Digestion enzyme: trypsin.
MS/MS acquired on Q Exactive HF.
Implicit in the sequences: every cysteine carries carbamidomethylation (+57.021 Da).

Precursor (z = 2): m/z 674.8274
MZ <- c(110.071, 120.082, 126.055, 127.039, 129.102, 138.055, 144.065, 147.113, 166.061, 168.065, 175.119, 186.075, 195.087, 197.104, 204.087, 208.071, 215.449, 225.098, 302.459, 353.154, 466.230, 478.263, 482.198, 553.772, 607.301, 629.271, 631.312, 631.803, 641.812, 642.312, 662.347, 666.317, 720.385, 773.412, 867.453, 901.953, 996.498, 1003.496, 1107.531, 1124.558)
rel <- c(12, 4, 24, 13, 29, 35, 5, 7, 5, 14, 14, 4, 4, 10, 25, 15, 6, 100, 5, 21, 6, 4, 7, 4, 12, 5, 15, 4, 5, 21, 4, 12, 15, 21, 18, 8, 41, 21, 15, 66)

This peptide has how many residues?
A total of 11 residues.

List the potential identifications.
SHQEFIETTTR (99%)

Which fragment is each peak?
110.071 Imm-H | 120.082 Imm-F | 175.119 y1 | 197.104 a2 | 225.098 b2 | 353.154 b3 | 478.263 y4 | 482.198 b4 | 553.772 y9-H2O(2+) | 607.301 y5 | 629.271 b5 | 631.312 y10(2+) | 666.317 p-NH3(2+) | 720.385 y6 | 867.453 y7 | 996.498 y8 | 1107.531 y9-NH3 | 1124.558 y9

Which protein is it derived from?
Isoleucine--tRNA ligase, cytoplasmic (100119155, A0A7M7GD49), residues 1032 to 1042.

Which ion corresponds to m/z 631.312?
m/z 631.312 is identified as y10(2+), representing the last 10 residues (HQEFIETTTR), charge 2+.